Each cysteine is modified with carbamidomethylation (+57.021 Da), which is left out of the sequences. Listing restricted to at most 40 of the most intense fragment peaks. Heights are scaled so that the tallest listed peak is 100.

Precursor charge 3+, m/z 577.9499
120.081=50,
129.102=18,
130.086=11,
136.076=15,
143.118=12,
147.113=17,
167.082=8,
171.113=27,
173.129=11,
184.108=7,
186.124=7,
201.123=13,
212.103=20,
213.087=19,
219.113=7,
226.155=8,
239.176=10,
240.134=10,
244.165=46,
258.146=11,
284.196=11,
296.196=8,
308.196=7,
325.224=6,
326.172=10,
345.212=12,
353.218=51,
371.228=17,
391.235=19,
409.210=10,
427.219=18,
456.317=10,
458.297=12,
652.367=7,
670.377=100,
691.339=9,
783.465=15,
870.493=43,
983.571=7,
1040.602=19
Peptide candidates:
#1 IPNPDYFEDLHPFK - 0.55
Assigned peaks:
- immonium F, 120.081
- y1-H2O, 129.102
- y1-NH3, 130.086
- immonium Y, 136.076
- y1, 147.113
- y3, 391.235
Probable second peptide in the scan: LGLSIPDLTPK, 2+, precursor 577.34. Ions: b2 171.113, y2 244.165, b3 284.196, y3 345.212, b4 371.228, y4 458.297, y6 670.377, y7 783.465, y8 870.493, y9 983.571, y10 1040.602

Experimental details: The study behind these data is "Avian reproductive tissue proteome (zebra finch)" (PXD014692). The sample was prepared from Taeniopygia guttata. Sample conditions: run type: fraction series; extract: RIPA buffer protein extract, SDS-PAGE in-gel tryptic digest. The proteins were cleaved with trypsin. Mass spectrometer: Q Exactive. Fragmentation method: HCD.